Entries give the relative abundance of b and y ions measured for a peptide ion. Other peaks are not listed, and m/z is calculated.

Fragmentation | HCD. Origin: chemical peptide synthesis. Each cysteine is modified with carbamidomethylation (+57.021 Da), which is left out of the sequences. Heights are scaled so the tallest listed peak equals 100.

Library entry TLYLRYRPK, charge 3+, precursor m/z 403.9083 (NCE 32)
147.113 9 y1
215.139 4 b2
244.166 4 y2
416.761 8 y6++
491.286 14 b4
498.293 100 y7++
554.835 47 y8++
563.330 6 y4

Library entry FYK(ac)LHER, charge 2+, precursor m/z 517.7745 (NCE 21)
175.119 18 y1
304.162 27 y2
311.139 27 b2
362.709 48 y5++
441.220 53 y3
444.240 67 y6++
481.245 70 b3
554.305 81 y4
594.329 14 b4
724.410 100 y5
731.388 14 b5
860.430 14 b6
887.473 8 y6

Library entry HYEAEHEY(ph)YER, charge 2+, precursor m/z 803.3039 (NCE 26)
175.119 34 y1
301.130 100 b2
430.172 17 b3
630.252 33 b5
653.243 16 y9++
710.255 15 y4
734.774 87 y10++
976.356 57 y6
1105.399 12 y7
1176.436 43 y8
1305.478 72 y9
1431.489 16 b10
1468.542 15 y10

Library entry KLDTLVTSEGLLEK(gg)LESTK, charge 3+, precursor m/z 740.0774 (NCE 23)
147.113 25 y1
242.186 10 b2
248.160 14 y2
335.193 65 y3
357.213 10 b3
410.232 16 y6++
458.261 5 b4
464.235 51 y4
474.753 24 y7++
522.782 29 b10++
531.295 54 y8++
571.345 13 b5
577.319 40 y5
579.324 37 b11++
587.838 12 y9++
616.348 41 y10++
635.866 20 b12++
670.413 38 b6
680.870 12 y11++
724.386 7 y12++
771.461 19 b7
774.909 26 y13++
819.457 56 y6
821.457 39 b14++
824.444 19 y14++
877.999 25 b15++
880.986 10 y15++
931.509 20 y16++
942.520 48 b16++
948.500 100 y7
986.036 12 b17++
987.536 17 b9
989.023 39 y17++
1036.560 16 b18++
1044.557 49 b10
1045.565 72 y18++
1061.584 54 y8
1157.641 59 b11
1231.689 17 y10
1270.725 14 b12
1399.768 9 b13

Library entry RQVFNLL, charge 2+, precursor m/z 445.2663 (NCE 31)
132.102 21 y1
245.186 7 y2
266.156 1 b4++
285.167 7 b2
379.719 2 b6++
384.235 37 b3
531.304 22 b4
645.347 100 b5
758.431 17 b6

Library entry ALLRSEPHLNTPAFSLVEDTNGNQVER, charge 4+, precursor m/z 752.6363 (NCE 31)
175.119 29 y1
185.128 2 b2
304.162 24 y2
403.230 15 y3
452.754 13 b8++
454.314 4 b4
459.225 2 y8++
509.296 5 b9++
531.289 15 y4
541.346 2 b5
545.626 7 b15+++
566.317 18 b10++
616.841 51 b11++
645.331 16 y5
665.367 4 b12++
670.388 33 b6
700.886 80 b13++
702.353 65 y6
731.383 5 b20+++
747.701 2 y20+++
767.441 4 b7
774.420 64 b14++
788.405 2 b22+++
816.396 56 y7
817.936 100 b15++
874.478 49 b16++
904.500 9 b8
917.444 35 y8
924.012 18 b17++
988.534 7 b18++
1017.584 11 b9
1032.470 51 y9
1046.047 7 b19++
1096.571 2 b20++
1131.627 7 b10
1161.513 60 y10
1232.675 16 b11
1260.582 16 y11

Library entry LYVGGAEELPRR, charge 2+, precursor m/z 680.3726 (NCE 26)
175.119 55 y1
277.155 100 b2
428.273 27 y3
464.254 11 y8++
492.765 41 y9++
541.357 75 y4
542.299 94 y10++
623.831 46 y11++
670.399 30 y5
819.388 36 b8
927.501 10 y8
984.522 52 y9
1083.591 30 y10
1185.626 37 b11